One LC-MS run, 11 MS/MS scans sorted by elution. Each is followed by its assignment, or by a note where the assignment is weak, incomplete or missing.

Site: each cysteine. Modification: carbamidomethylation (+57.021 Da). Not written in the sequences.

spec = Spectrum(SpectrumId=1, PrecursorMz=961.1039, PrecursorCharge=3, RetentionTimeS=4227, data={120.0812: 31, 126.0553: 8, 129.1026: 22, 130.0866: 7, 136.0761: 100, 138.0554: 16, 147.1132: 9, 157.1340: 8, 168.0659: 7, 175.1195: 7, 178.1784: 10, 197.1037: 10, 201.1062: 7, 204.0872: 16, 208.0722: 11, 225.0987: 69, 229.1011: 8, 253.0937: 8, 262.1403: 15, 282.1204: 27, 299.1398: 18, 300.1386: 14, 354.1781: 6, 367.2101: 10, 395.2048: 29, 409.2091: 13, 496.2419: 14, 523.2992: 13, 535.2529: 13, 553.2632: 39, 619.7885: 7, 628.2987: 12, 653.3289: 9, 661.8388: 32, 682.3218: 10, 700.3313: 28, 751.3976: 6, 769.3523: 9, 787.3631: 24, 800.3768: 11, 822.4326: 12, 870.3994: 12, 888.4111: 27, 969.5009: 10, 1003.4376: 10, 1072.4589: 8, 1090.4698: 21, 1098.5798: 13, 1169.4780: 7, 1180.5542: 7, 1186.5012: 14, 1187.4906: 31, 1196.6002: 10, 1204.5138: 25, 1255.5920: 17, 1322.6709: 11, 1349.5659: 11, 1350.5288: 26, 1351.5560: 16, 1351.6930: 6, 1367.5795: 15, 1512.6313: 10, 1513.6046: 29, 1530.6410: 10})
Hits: none found

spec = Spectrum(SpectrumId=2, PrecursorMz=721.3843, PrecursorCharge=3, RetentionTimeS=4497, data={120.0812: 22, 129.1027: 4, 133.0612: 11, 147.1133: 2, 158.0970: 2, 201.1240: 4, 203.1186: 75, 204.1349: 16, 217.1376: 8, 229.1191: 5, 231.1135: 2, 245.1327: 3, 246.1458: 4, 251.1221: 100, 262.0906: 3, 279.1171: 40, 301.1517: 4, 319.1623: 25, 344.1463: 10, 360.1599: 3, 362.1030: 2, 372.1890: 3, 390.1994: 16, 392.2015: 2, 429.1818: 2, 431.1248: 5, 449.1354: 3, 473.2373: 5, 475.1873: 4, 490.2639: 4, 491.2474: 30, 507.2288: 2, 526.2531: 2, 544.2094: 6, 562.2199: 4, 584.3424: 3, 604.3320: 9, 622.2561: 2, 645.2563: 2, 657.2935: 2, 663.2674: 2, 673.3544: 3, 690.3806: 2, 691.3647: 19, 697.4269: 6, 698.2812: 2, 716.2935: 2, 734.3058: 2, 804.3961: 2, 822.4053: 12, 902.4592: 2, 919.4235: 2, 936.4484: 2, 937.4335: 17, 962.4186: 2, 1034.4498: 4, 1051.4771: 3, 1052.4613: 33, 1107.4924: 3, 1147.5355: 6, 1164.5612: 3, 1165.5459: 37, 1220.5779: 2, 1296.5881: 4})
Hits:
* DKGIGLIPTVNSPGHMDAILN, probability 65%
* something unlisted, probability 35%
Peak assignments: {"133.0612": "y1", "246.1458": "y2", "301.1517": "b3", "584.3424": "b6", "697.4269": "b7", "902.4592": "b18++", "229.1191": "y2-NH3"}

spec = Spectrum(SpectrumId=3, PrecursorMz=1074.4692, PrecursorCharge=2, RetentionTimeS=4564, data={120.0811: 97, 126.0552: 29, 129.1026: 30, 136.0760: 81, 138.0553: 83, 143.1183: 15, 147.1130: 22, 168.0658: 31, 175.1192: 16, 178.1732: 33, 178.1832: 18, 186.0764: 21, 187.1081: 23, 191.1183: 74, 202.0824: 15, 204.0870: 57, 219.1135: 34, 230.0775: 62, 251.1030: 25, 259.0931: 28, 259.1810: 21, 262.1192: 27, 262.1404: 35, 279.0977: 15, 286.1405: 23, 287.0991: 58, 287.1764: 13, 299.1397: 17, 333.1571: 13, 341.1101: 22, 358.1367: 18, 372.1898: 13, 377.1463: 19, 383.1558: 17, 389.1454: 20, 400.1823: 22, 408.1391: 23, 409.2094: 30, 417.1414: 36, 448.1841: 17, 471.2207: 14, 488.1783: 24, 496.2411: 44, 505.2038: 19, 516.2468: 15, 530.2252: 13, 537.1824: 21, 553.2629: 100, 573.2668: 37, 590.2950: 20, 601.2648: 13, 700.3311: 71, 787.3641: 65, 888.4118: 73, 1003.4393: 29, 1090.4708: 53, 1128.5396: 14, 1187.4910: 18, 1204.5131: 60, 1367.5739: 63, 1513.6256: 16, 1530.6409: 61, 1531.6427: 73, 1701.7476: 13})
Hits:
* AFNDGIYYNSDTSFGSFDK, probability 99%
Intensity explained: 66%; Bond coverage: 17 of 18; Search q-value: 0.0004; Termini: one end was not made by the enzyme
Peak assignments: {"147.1130": "y1", "262.1404": "y2", "409.2094": "y3", "496.2411": "y4", "553.2629": "y5", "700.3311": "y6", "787.3641": "y7", "888.4118": "y8", "1003.4393": "y9", "1090.4708": "y10", "1204.5131": "y11", "1367.5739": "y12", "1530.6409": "y13", "219.1135": "b2", "333.1571": "b3", "448.1841": "b4", "505.2038": "b5", "129.1026": "y1-H2O", "1187.4910": "y11-NH3", "1513.6256": "y13-NH3", "488.1783": "b5-NH3", "601.2648": "b6-NH3", "191.1183": "a2", "202.0824": "internal NS", "230.0775": "internal ND", "262.1192": "internal FN", "286.1405": "internal DGI", "287.0991": "internal NDG", "377.1463": "internal FND", "400.1823": "internal NDGI", "120.0811": "F immonium", "136.0760": "Y immonium", "1531.6427": "y13 M+1"}

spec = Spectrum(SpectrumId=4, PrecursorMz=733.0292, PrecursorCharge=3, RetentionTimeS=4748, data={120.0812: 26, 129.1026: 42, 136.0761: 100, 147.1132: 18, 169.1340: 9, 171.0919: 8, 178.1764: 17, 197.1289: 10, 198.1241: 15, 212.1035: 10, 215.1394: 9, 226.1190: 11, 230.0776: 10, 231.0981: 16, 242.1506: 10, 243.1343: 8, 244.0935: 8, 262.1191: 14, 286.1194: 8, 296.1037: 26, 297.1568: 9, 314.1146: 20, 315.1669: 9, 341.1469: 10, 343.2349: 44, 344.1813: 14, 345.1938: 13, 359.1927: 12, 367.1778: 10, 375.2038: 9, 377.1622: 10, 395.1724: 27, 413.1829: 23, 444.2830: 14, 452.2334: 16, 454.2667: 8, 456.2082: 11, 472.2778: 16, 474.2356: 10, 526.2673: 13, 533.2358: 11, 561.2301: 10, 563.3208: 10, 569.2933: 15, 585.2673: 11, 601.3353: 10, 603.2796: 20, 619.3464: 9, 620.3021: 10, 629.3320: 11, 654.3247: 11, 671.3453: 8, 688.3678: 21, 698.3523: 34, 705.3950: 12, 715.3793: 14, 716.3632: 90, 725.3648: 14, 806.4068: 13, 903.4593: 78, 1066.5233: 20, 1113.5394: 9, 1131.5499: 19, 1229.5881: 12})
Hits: no peptide assigned

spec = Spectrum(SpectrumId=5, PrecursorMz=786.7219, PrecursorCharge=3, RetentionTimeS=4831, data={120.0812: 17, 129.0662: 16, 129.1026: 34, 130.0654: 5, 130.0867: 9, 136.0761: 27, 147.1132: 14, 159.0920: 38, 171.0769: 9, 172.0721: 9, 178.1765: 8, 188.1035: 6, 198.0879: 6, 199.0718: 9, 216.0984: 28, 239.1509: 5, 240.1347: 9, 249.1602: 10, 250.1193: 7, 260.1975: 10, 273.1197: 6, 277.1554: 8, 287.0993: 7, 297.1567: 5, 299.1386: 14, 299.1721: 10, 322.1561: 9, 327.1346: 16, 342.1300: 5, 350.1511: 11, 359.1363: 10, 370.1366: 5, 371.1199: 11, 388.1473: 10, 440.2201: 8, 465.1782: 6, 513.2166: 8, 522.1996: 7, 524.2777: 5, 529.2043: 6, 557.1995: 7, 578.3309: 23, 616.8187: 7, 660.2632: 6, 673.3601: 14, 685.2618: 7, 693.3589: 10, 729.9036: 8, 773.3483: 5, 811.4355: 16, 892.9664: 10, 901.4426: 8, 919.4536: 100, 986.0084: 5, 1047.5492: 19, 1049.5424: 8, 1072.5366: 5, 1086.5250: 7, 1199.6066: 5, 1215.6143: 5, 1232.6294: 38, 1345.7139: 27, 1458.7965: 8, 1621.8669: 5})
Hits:
* TNGDWYYILGQKPEDGGGFLK, probability 99%
Intensity explained: 86%; Bond coverage: 14 of 20; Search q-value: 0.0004; Termini: one end was not made by the enzyme
Peak assignments: {"147.1132": "y1", "260.1975": "y2", "578.3309": "y6", "693.3589": "y7", "919.4536": "y9", "1047.5492": "y10", "524.2777": "y10++", "1232.6294": "y12", "616.8187": "y12++", "1345.7139": "y13", "673.3601": "y13++", "1458.7965": "y14", "729.9036": "y14++", "1621.8669": "y15", "811.4355": "y15++", "892.9664": "y16++", "986.0084": "y17++", "216.0984": "b2", "273.1197": "b3", "388.1473": "b4", "129.1026": "y1-H2O", "130.0867": "y1-NH3", "901.4426": "y9-H2O", "1215.6143": "y12-NH3", "198.0879": "b2-H2O", "199.0718": "b2-NH3", "370.1366": "b4-H2O", "371.1199": "b4-NH3", "557.1995": "b5-NH3", "188.1035": "a2", "172.0721": "internal NG", "249.1602": "internal YI-CO", "277.1554": "internal YI", "287.0993": "internal NGD", "299.1386": "internal YY-CO", "299.1721": "internal LGQ", "322.1561": "internal WY-CO", "327.1346": "internal YY", "342.1300": "internal PED", "350.1511": "internal WY", "359.1363": "internal GDW", "440.2201": "internal YYI", "465.1782": "internal DWY", "513.2166": "internal WYY", "522.1996": "internal GDWY", "120.0812": "F immonium", "136.0761": "Y immonium", "159.0920": "W immonium"}

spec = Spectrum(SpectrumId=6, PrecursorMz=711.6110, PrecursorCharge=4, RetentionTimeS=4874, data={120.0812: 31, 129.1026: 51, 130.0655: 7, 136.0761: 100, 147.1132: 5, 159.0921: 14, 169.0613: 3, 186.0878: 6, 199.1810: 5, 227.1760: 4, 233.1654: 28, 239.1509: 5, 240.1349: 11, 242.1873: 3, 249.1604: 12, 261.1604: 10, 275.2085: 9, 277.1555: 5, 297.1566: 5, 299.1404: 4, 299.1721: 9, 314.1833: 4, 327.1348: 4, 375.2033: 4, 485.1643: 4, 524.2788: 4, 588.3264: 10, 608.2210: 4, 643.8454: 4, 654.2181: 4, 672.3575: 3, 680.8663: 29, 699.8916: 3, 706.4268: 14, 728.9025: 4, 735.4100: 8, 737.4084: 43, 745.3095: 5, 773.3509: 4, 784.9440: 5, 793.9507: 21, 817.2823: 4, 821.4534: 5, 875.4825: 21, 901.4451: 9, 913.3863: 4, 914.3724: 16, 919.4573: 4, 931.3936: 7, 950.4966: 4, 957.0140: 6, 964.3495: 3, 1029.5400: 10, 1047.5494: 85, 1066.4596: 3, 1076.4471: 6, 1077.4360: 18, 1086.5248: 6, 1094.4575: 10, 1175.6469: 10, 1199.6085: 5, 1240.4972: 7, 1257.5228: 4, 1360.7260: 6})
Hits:
* FLNTN[Ammonia-loss]GDWYYILGQKPEDGGGFLKK, probability 65%
* FLN[Ammonia-loss]TNGDWYYILGQKPEDGGGFLKK, probability 5%
* something unlisted, probability 30%
Too few site-determining ions to place the modification firmly.
Peak assignments (best match): {"147.1132": "y1", "275.2085": "y2", "706.4268": "y7", "821.4534": "y8", "950.4966": "y9", "1047.5494": "y10", "524.2788": "y10++", "1175.6469": "y11", "588.3264": "y11++", "1360.7260": "y13", "680.8663": "y13++", "737.4084": "y14++", "793.9507": "y15++", "875.4825": "y16++", "957.0140": "y17++", "261.1604": "b2", "375.2033": "b3", "745.3095": "b7", "931.3936": "b8", "1094.4575": "b9", "1257.5228": "b10", "129.1026": "y1-H2O", "1029.5400": "y10-H2O", "643.8454": "y12-NH3++", "672.3575": "y13-NH3++", "784.9440": "y15-H2O++", "913.3863": "b8-H2O", "914.3724": "b8-NH3", "1076.4471": "b9-H2O", "1077.4360": "b9-NH3", "1240.4972": "b10-NH3", "233.1654": "a2", "1066.4596": "a9", "186.0878": "internal GQ", "199.1810": "internal IL-CO", "227.1760": "internal IL", "242.1873": "internal LK", "249.1604": "internal YI-CO", "277.1555": "internal YI", "299.1404": "internal YY-CO", "299.1721": "internal LGQ", "314.1833": "internal GQK", "327.1348": "internal YY", "120.0812": "F immonium", "136.0761": "Y immonium", "159.0921": "W immonium"}

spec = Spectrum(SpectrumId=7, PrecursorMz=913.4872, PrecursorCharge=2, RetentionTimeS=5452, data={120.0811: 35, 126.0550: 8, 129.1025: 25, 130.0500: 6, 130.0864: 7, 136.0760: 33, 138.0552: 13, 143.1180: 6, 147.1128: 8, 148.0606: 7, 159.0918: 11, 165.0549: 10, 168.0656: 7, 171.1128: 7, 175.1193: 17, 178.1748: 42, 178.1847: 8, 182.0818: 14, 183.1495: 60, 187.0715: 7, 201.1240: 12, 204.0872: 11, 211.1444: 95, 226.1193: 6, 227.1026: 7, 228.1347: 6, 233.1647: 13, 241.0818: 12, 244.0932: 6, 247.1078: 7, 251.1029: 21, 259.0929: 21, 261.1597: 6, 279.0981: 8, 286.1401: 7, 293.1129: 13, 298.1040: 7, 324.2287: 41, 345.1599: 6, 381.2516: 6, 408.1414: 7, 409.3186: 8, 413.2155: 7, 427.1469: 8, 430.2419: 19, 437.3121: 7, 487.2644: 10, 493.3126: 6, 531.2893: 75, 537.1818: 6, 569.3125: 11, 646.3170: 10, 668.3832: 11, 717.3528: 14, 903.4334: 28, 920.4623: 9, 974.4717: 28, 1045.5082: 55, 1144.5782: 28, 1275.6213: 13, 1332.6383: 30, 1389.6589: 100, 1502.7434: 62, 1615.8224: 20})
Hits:
* IPIIGGMVAAWADTPSAR, probability 99%
Intensity explained: 65%; Bond coverage: 14 of 17; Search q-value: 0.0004; Termini: one end was not made by the enzyme
Peak assignments: {"175.1193": "y1", "430.2419": "y4", "531.2893": "y5", "646.3170": "y6", "717.3528": "y7", "903.4334": "y8", "974.4717": "y9", "1045.5082": "y10", "1144.5782": "y11", "1275.6213": "y12", "1332.6383": "y13", "1389.6589": "y14", "1502.7434": "y15", "1615.8224": "y16", "211.1444": "b2", "324.2287": "b3", "437.3121": "b4", "413.2155": "y4-NH3", "183.1495": "a2", "409.3186": "a4", "143.1180": "internal IG-CO", "171.1128": "internal IG", "187.0715": "internal AD", "228.1347": "internal IGG", "286.1401": "internal TPS", "345.1599": "internal GGMV", "381.2516": "internal PIIG", "569.3125": "internal PIIGGM", "159.0918": "W immonium"}

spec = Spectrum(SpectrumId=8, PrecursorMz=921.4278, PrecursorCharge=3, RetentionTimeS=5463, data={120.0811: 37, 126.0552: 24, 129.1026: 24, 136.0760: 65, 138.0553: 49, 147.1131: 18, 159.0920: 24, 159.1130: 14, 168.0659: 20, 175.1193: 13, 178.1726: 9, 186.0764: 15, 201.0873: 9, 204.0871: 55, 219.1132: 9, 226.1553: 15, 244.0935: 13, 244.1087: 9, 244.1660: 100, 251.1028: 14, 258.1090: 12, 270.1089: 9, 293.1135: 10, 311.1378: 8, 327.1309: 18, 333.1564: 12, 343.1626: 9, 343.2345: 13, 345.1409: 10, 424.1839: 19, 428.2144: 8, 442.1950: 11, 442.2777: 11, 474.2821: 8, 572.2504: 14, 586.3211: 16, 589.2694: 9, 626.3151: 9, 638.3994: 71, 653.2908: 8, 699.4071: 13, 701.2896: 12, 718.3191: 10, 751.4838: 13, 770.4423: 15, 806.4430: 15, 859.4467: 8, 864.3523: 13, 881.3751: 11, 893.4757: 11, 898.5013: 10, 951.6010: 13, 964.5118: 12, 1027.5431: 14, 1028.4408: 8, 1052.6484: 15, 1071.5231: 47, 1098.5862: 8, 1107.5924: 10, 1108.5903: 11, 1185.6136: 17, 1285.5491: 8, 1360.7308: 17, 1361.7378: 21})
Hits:
* FANANAEYFAADYESAEQALNEVPK, probability 99%
Intensity explained: 43%; Bond coverage: 17 of 24; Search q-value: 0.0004; Termini: one end was not made by the enzyme
Peak assignments: {"147.1131": "y1", "244.1660": "y2", "343.2345": "y3", "586.3211": "y5", "699.4071": "y6", "770.4423": "y7", "898.5013": "y8", "1027.5431": "y9", "1098.5862": "y10", "1185.6136": "y11", "219.1132": "b2", "333.1564": "b3", "589.2694": "b6", "718.3191": "b7", "881.3751": "b8", "1028.4408": "b9", "1285.5491": "b12", "129.1026": "y1-H2O", "226.1553": "y2-H2O", "572.2504": "b6-NH3", "701.2896": "b7-NH3", "864.3523": "b8-NH3", "258.1090": "internal AAD", "343.1626": "internal NEV", "428.2144": "internal ALNE", "120.0811": "F immonium", "136.0760": "Y immonium"}

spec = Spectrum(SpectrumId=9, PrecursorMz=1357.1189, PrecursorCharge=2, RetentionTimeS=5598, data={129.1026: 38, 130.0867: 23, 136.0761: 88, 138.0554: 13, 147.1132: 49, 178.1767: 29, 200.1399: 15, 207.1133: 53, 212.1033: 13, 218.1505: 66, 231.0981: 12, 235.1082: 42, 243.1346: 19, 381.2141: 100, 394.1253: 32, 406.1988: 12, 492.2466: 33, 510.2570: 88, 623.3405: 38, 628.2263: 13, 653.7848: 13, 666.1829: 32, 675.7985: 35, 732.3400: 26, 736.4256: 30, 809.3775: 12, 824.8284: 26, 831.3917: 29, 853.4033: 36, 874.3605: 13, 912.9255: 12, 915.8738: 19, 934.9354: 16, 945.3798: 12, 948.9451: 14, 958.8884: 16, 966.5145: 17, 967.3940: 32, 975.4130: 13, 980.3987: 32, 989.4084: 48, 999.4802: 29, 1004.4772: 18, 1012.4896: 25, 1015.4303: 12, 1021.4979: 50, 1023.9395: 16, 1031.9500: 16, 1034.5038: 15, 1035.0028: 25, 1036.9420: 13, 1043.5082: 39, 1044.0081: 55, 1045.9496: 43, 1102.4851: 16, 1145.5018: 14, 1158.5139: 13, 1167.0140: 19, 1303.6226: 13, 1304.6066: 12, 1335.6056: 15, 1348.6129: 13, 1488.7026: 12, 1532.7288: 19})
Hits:
* AYYDDPNGTALTQAEVTELIEYAK, carrying a calcium ion in place of two protons (+37.947 Da) at an undetermined site, probability 90%
Peak assignments: {"147.1132": "y1", "218.1505": "y2", "381.2141": "y3", "510.2570": "y4", "623.3405": "y5", "736.4256": "y6", "966.5145": "y8", "1303.6226": "y11", "1532.7288": "y13", "1043.5082": "y19++", "235.1082": "b2", "628.2263": "b5", "129.1026": "y1-H2O", "130.0867": "y1-NH3", "200.1399": "y2-H2O", "492.2466": "y4-H2O", "1034.5038": "y19-H2O++", "1035.0028": "y19-NH3++", "207.1133": "a2", "1348.6129": "precursor-NH3++", "212.1033": "internal PN", "231.0981": "internal TE", "243.1346": "internal EL", "394.1253": "internal YDD", "406.1988": "internal IEY", "136.0761": "Y immonium", "1044.0081": "y19++ M+1"}

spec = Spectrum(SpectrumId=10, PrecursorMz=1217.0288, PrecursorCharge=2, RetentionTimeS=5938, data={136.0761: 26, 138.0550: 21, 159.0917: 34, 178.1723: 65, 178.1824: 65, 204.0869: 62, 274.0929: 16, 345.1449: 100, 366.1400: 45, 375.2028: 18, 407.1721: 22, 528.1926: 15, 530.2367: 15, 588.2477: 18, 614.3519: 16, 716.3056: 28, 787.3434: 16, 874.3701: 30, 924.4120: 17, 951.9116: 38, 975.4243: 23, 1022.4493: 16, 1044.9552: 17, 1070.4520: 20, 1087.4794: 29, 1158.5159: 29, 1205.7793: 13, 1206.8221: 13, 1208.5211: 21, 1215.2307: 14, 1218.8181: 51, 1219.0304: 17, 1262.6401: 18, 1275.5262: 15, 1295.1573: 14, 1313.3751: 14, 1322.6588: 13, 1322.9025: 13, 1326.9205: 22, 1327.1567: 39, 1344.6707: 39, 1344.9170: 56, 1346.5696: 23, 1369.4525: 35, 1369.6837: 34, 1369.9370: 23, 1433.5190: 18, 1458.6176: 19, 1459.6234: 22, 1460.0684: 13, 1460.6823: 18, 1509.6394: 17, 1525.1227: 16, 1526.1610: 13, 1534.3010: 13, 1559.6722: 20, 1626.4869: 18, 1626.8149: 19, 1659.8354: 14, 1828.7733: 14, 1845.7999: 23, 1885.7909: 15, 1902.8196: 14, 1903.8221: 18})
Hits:
* IFNFGTDEYANDATSAQGWYY, probability 99%
Intensity explained: 40%; Bond coverage: 11 of 20; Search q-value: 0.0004; Termini: one end was not made by the enzyme
Peak assignments: {"345.1449": "y2", "588.2477": "y4", "716.3056": "y5", "787.3434": "y6", "874.3701": "y7", "975.4243": "y8", "1275.5262": "y11", "1346.5696": "y12", "1509.6394": "y13", "375.2028": "b3", "924.4120": "b8", "1087.4794": "b9", "1158.5159": "b10", "1458.6176": "b13", "1559.6722": "b14", "1845.7999": "b17", "1902.8196": "b18", "1070.4520": "b9-NH3", "1828.7733": "b17-NH3", "1885.7909": "b18-NH3", "1208.5211": "precursor-NH3++", "407.1721": "internal GWY", "136.0761": "Y immonium", "159.0917": "W immonium", "1459.6234": "b13 M+1", "1903.8221": "b18 M+1"}

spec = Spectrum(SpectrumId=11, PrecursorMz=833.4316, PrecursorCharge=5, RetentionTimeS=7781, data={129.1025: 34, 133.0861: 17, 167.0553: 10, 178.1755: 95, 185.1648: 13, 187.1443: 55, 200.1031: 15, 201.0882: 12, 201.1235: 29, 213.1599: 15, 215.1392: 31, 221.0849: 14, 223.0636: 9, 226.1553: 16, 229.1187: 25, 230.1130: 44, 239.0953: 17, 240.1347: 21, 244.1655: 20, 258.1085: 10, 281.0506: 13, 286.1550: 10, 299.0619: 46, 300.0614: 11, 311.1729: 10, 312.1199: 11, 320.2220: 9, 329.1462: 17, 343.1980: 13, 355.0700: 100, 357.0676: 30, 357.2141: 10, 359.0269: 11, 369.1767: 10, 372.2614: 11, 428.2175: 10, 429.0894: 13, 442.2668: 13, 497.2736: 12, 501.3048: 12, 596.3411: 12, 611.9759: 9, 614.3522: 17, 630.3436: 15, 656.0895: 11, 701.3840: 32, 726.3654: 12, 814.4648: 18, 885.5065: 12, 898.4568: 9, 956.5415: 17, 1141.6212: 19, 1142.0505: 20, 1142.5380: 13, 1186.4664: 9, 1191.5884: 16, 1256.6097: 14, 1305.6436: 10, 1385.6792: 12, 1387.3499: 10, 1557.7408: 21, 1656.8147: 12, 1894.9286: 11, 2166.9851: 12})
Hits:
* TLVNSVVAQEAVTQIVEVGTMVTHVGDEN[Deamidated]GQAAIAEEKPK, probability 85%
* something unlisted, probability 15%
Intensity explained: 41%; Bond coverage: 18 of 39; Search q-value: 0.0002
Peak assignments: {"244.1655": "y2", "372.2614": "y3", "501.3048": "y4", "630.3436": "y5", "701.3840": "y6", "814.4648": "y7", "885.5065": "y8", "956.5415": "y9", "1141.6212": "y11", "1385.6792": "y13", "1557.7408": "y15", "1656.8147": "y16", "1894.9286": "y18", "1142.0505": "y22++", "1191.5884": "y23++", "1305.6436": "y25++", "215.1392": "b2", "614.3522": "b6", "129.1025": "y1-H2O", "226.1553": "y2-H2O", "497.2736": "b5-H2O", "596.3411": "b6-H2O", "187.1443": "a2", "329.1462": "internal AQE", "343.1980": "internal TQI", "357.2141": "internal SVVA", "428.2175": "internal VAQE", "442.2668": "internal VTQI"}

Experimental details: The proteins were cleaved with trypsin. For these measurements the instrument was Orbitrap Fusion Lumos and fragmentation was done by HCD.